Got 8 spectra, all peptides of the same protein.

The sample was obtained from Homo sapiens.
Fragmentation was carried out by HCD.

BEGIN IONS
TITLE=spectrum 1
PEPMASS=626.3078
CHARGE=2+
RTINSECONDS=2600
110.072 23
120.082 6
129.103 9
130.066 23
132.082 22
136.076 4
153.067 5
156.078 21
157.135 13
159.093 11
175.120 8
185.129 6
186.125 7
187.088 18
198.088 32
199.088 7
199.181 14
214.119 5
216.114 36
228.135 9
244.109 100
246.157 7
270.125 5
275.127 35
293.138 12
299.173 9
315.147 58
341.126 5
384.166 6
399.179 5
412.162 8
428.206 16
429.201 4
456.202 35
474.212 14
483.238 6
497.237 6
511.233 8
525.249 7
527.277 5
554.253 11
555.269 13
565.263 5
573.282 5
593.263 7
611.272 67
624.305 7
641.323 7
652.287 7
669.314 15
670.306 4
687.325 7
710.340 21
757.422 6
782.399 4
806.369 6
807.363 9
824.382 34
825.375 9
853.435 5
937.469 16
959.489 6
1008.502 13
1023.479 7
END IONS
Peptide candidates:
#1 GWAINVGGGFHH, 0.99
Identified fragments: [(110.072, "H immonium"), (120.082, "F immonium"), (156.078, "y1"), (157.135, "internal-AI-CO"), (159.093, "W immonium"), (185.129, "internal-AI"), (186.125, "internal-NV-CO"), (214.119, "internal-NV"), (216.114, "a2"), (228.135, "internal-IN"), (244.109, "b2"), (275.127, "y2-H2O"), (293.138, "y2"), (299.173, "internal-AIN"), (315.147, "b3"), (399.179, "internal-GGFH"), (525.249, "b5-NH3"), (554.253, "y5"), (611.272, "y6"), (710.340, "y7"), (807.363, "y8-NH3"), (824.382, "y8"), (937.469, "y9"), (1008.502, "y10")]

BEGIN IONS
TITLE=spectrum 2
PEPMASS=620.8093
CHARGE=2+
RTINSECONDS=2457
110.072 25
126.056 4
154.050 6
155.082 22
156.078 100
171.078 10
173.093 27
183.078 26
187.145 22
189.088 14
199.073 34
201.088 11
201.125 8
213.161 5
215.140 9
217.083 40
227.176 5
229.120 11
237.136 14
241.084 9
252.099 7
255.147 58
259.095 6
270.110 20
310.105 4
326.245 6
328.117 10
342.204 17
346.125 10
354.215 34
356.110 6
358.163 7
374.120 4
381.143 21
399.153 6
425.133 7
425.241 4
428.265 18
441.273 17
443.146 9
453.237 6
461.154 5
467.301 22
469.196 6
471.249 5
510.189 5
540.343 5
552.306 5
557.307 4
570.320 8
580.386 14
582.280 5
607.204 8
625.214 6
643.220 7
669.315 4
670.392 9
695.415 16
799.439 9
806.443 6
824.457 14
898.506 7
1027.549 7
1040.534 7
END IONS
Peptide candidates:
#1 EASEEDLLVVH, 0.99
Identified fragments: [(110.072, "H immonium"), (156.078, "y1"), (173.093, "a2"), (183.078, "b2-H2O"), (189.088, "internal-SE-CO"), (199.073, "internal-SE-H2O"), (201.088, "b2"), (201.125, "internal-DL-CO"), (213.161, "internal-LV"), (217.083, "internal-SE"), (227.176, "internal-LL"), (229.120, "internal-DL"), (237.136, "y2-H2O"), (241.084, "internal-EE-H2O"), (255.147, "y2"), (259.095, "internal-EE"), (270.110, "b3-H2O"), (326.245, "internal-LLV"), (328.117, "internal-SEE-H2O"), (342.204, "internal-DLL"), (346.125, "internal-SEE"), (354.215, "y3"), (356.110, "internal-EED-H2O"), (358.163, "internal-EDL"), (374.120, "internal-EED"), (399.153, "b4-H2O"), (441.273, "internal-DLLV"), (461.154, "internal-SEED"), (467.301, "y4"), (471.249, "internal-EDLL"), (580.386, "y5"), (643.220, "b6-H2O"), (695.415, "y6"), (806.443, "y7-H2O"), (824.457, "y7"), (1040.534, "y9")]

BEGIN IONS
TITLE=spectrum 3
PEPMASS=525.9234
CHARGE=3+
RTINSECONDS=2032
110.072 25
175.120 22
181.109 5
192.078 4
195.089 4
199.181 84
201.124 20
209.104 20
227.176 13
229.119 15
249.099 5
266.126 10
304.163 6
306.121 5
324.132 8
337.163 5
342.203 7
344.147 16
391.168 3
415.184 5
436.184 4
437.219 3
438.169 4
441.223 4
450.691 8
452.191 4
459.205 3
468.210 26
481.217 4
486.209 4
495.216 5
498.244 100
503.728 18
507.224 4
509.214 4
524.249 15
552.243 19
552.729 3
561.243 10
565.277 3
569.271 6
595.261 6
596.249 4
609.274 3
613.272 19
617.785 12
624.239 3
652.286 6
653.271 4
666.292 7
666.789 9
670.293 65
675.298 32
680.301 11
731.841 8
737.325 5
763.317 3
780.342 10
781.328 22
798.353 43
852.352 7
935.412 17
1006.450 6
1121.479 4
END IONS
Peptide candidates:
#1 IIDLDAHQGN(deam)GHER, 0.99
Identified fragments: [(110.072, "H immonium"), (175.120, "y1"), (181.109, "internal-AH-CO"), (195.089, "internal-GH"), (199.181, "a2"), (201.124, "internal-ID-CO"), (209.104, "internal-AH"), (227.176, "b2"), (229.119, "internal-ID"), (266.126, "internal-HQ"), (304.163, "y2"), (324.132, "internal-DAH"), (337.163, "internal-AHQ"), (342.203, "b3"), (344.147, "internal-DLD"), (391.168, "y7-NH3++"), (415.184, "internal-DLDA"), (437.219, "internal-LDAH"), (441.223, "y3"), (452.191, "internal-DAHQ"), (459.205, "y8-H2O++"), (468.210, "y8++"), (481.217, "y4-NH3"), (495.216, "y9-NH3++"), (498.244, "y4"), (503.728, "y9++"), (552.729, "y10-NH3++"), (561.243, "y10++"), (595.261, "y5-H2O"), (596.249, "y5-NH3"), (609.274, "y11-NH3++"), (613.272, "y5"), (617.785, "y11++"), (652.286, "y6-H2O"), (653.271, "y6-NH3"), (666.292, "y12-H2O++"), (666.789, "y12-NH3++"), (670.293, "y6"), (675.298, "y12++"), (731.841, "y13++"), (780.342, "y7-H2O"), (781.328, "y7-NH3"), (798.353, "y7"), (935.412, "y8"), (1006.450, "y9"), (1121.479, "y10")]

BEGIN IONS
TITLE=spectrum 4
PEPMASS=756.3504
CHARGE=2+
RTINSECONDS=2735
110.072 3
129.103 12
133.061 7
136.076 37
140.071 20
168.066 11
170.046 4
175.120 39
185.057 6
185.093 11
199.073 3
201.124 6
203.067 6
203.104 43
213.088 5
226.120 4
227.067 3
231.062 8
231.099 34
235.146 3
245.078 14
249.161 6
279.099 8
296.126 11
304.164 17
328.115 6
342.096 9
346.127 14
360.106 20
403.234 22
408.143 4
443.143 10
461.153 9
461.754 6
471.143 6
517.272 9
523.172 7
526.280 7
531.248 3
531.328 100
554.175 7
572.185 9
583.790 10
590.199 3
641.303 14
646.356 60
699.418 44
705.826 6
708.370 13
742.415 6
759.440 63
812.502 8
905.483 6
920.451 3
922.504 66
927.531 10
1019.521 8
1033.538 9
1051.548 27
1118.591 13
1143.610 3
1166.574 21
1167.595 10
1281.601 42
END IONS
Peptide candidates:
#1 TEDDEYLDKVER, 0.99
Identified fragments: [(136.076, "Y immonium"), (175.120, "y1"), (203.067, "internal-DD-CO"), (203.104, "a2"), (213.088, "b2-H2O"), (227.067, "internal-ED-H2O"), (231.062, "internal-DD"), (231.099, "b2"), (245.078, "internal-ED"), (304.164, "y2"), (328.115, "b3-H2O"), (342.096, "internal-EDD-H2O"), (346.127, "b3"), (360.106, "internal-EDD"), (403.234, "y3"), (408.143, "internal-DEY"), (443.143, "b4-H2O"), (461.153, "b4"), (461.754, "y7++"), (517.272, "y8-H2O++"), (523.172, "internal-DDEY"), (526.280, "y8++"), (531.328, "y4"), (572.185, "b5-H2O"), (583.790, "y9++"), (590.199, "b5"), (641.303, "y10++"), (646.356, "y5"), (705.826, "y11++"), (742.415, "y6-NH3"), (759.440, "y6"), (905.483, "y7-NH3"), (922.504, "y7"), (1033.538, "y8-H2O"), (1051.548, "y8"), (1166.574, "y9"), (1281.601, "y10")]

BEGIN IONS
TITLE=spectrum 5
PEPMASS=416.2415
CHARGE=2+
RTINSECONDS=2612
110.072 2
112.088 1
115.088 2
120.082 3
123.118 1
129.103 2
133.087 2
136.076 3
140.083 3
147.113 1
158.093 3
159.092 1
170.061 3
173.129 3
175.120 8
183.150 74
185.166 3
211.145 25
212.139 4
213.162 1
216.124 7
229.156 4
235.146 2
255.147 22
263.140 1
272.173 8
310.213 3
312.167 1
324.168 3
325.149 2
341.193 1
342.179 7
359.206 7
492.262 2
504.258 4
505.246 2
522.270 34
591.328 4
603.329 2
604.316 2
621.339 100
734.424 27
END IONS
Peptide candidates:
#1 PIVYSPR, 0.99
Identified fragments: [(112.088, "R-NH3 immonium"), (136.076, "Y immonium"), (158.093, "y1-NH3"), (175.120, "y1"), (183.150, "a2"), (185.166, "internal-IV-CO"), (211.145, "b2"), (213.162, "internal-IV"), (235.146, "internal-VY-CO"), (255.147, "y2-NH3"), (263.140, "internal-VY"), (272.173, "y2"), (310.213, "b3"), (341.193, "y3-H2O"), (342.179, "y3-NH3"), (359.206, "y3"), (504.258, "y4-H2O"), (505.246, "y4-NH3"), (522.270, "y4"), (603.329, "y5-H2O"), (604.316, "y5-NH3"), (621.339, "y5"), (734.424, "y6")]

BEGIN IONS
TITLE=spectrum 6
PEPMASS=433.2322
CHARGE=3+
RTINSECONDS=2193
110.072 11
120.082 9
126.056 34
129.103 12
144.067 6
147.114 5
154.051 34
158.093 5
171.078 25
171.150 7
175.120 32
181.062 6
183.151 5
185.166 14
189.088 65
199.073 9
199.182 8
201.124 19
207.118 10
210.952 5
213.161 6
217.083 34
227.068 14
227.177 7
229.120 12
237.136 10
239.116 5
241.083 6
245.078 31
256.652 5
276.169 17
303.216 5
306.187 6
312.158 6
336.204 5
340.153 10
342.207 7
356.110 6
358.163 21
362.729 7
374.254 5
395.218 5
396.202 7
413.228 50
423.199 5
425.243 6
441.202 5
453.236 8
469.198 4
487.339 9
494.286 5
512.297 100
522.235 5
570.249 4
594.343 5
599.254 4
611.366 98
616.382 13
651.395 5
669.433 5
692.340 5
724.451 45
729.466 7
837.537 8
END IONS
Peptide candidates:
#1 SEEDLLVVHTR, 0.99
Identified fragments: [(110.072, "H immonium"), (158.093, "y1-NH3"), (175.120, "y1"), (185.166, "internal-LV-CO"), (189.088, "a2"), (199.073, "b2-H2O"), (199.182, "internal-LL-CO"), (201.124, "internal-DL-CO"), (207.118, "y3++"), (213.161, "internal-LV"), (217.083, "b2"), (227.068, "internal-ED-H2O"), (227.177, "internal-LL"), (229.120, "internal-DL"), (237.136, "internal-VH"), (239.116, "internal-HT"), (245.078, "internal-ED"), (256.652, "y4++"), (276.169, "y2"), (306.187, "y5++"), (336.204, "internal-VVH"), (340.153, "internal-EDL-H2O"), (342.207, "internal-DLL"), (358.163, "internal-EDL"), (362.729, "y6++"), (395.218, "y3-H2O"), (396.202, "y3-NH3"), (413.228, "y3"), (494.286, "y4-H2O"), (512.297, "y4"), (594.343, "y5-NH3"), (611.366, "y5"), (724.451, "y6"), (837.537, "y7")]

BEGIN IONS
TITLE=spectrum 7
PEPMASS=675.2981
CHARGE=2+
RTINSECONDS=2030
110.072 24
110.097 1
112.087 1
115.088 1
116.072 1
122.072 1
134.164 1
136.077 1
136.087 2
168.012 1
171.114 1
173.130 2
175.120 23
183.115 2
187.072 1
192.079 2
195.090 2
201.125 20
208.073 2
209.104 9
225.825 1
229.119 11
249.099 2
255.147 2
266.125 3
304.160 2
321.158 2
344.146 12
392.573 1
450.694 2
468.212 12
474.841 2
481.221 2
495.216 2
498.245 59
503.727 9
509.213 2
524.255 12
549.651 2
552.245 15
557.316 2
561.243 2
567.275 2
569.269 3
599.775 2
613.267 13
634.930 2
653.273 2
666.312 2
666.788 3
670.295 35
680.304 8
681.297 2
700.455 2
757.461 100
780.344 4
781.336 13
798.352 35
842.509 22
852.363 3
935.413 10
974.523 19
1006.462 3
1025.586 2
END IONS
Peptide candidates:
#1 DLDAHQGN(deam)GHER, 0.99
Identified fragments: [(110.072, "H immonium"), (112.087, "R-NH3 immonium"), (175.120, "y1"), (187.072, "internal-DA"), (195.090, "internal-GH"), (201.125, "a2"), (209.104, "internal-AH"), (229.119, "b2"), (266.125, "internal-HQ"), (304.160, "y2"), (344.146, "b3"), (468.212, "y8++"), (481.221, "y4-NH3"), (495.216, "y9-NH3++"), (498.245, "y4"), (503.727, "y9++"), (552.245, "b5"), (561.243, "y10++"), (613.267, "y5"), (653.273, "y6-NH3"), (666.788, "p-NH3++"), (670.295, "y6"), (680.304, "b6"), (780.344, "y7-H2O"), (781.336, "y7-NH3"), (798.352, "y7"), (852.363, "b8"), (935.413, "y8"), (1006.462, "y9")]

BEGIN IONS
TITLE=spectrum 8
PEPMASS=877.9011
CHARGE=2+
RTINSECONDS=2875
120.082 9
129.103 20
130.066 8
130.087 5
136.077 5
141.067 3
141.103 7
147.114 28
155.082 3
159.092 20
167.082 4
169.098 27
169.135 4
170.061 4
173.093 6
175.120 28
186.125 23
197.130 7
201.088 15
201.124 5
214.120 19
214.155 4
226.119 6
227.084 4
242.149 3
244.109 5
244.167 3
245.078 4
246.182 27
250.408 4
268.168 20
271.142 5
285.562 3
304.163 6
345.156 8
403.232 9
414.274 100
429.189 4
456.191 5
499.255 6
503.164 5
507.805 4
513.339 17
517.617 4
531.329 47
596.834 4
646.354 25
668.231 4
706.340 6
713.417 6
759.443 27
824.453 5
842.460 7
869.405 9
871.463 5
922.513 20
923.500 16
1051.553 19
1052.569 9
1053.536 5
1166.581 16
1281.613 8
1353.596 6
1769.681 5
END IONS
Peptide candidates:
#1 WGTEDDEYLDKVER, 0.99
Identified fragments: [(136.077, "Y immonium"), (159.092, "W immonium"), (175.120, "y1"), (244.109, "b2"), (304.163, "y2"), (345.156, "b3"), (403.232, "y3"), (456.191, "b4-H2O"), (531.329, "y4"), (646.354, "y5"), (759.443, "y6"), (869.405, "p-NH3++"), (922.513, "y7"), (1051.553, "y8"), (1166.581, "y9"), (1281.613, "y10")]

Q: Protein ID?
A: Histone deacetylase 11 (HDAC11, Q96DB2).

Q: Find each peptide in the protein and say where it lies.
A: PIVYSPR (17-23), EASEEDLLVVH (65-75), SEEDLLVVHTR (67-77), GWAINVGGGFHH (132-143), IIDLDAHQGNGHER (177-190), DLDAHQGNGHER (179-190), WGTEDDEYLDKVER (227-240), TEDDEYLDKVER (229-240).

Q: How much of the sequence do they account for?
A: 17%, that is 60 of 347 residues.